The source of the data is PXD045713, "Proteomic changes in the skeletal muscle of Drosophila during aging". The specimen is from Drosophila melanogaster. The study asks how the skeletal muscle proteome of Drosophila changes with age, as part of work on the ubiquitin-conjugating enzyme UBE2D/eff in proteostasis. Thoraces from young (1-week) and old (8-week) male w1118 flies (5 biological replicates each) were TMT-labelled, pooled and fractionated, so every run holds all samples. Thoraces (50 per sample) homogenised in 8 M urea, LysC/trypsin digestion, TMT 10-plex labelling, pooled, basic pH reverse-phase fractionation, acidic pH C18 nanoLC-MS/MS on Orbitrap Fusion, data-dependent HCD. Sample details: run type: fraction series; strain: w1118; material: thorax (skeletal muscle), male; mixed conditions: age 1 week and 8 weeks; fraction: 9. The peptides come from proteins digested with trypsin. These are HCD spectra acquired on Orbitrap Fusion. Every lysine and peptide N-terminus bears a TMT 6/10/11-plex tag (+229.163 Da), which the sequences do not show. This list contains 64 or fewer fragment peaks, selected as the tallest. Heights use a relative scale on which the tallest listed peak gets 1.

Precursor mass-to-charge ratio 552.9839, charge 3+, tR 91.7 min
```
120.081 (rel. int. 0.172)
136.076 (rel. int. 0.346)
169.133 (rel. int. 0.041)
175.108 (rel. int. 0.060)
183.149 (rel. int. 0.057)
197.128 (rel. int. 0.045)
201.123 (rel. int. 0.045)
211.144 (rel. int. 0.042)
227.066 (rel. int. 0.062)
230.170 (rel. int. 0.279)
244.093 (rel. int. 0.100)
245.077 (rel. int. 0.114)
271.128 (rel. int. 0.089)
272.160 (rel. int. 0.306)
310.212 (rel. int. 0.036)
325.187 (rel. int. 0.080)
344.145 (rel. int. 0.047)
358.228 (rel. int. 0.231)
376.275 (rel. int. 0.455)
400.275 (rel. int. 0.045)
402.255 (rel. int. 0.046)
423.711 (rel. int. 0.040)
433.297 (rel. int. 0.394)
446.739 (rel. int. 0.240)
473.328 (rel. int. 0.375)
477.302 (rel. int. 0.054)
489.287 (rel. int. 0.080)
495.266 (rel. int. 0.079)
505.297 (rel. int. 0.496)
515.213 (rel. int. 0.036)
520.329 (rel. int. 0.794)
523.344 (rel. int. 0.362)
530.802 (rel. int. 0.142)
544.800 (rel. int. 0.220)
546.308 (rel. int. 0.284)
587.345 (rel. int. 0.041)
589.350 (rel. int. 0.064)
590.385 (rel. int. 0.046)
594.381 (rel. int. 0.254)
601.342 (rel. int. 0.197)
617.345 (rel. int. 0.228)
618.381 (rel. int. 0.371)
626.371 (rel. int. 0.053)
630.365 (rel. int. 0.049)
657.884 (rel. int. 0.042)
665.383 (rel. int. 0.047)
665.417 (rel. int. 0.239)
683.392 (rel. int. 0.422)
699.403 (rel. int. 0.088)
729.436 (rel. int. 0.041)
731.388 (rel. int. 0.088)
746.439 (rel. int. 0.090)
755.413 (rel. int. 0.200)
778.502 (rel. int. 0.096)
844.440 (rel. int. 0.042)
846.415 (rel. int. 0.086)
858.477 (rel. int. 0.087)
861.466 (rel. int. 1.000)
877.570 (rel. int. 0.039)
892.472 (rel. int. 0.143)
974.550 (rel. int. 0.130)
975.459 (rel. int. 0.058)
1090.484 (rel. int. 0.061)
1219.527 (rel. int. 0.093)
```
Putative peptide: QFLQDLYSGK (99%)
Calculated monoisotopic mass: 1655.9289 Da
Mass error: +0.6 ppm
Share of listed intensity explained: 51%
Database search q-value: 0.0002
Protein: Endoplasmic reticulum protein 44, isoform A (ERp44, Q95TL8)
Residues: 353-362
Precursor neutral mass: 1655.930 Da
Residues the ladder does not order: none
Assignments: 120.081 is immonium F, 136.076 is immonium Y, 230.170 is cleaved tag, 244.093 is internal-QD, 358.228 is b1, 376.275 is y1, 433.297 is y2, 477.302 is a2, 505.297 is b2, 520.329 is y3, 590.385 is a3, 618.381 is b3, 665.383 is y4-H2O, 683.392 is y4, 746.439 is b4, 844.440 is b5-NH3, 861.466 is b5, 974.550 is b6